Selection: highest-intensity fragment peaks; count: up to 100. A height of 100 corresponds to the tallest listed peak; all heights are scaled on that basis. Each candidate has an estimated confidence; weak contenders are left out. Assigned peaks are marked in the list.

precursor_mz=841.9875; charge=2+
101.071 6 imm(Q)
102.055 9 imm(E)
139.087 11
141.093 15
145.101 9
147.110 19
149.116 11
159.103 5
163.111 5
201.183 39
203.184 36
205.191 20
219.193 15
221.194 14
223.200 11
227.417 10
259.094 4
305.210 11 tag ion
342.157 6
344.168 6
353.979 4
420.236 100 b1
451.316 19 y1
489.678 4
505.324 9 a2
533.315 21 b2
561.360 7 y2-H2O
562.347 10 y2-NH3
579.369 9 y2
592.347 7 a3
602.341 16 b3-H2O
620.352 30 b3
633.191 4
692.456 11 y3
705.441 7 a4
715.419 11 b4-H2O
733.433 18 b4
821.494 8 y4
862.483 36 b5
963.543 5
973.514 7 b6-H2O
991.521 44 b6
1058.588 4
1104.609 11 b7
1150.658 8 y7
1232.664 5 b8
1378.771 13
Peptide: [iTRAQ8plex]-DLSLEEIQK[iTRAQ8plex]
Confidence: high, 99%
Not ruled out: none close
Formula: C60[13C]14H127N17[15N]2O24
Calculated monoisotopic mass: 1681.9712 Da
Precursor mass error: -6.4 ppm
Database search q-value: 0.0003

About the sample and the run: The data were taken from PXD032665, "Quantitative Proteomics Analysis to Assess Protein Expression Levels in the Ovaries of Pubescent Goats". In terms of species, the sample is from Capra hircus. Experimental condition: strain: Anhui white goat; material: ovary; itraq mix: prepubertal and pubertal ovaries. Protease used: trypsin. Run on Q Exactive HF.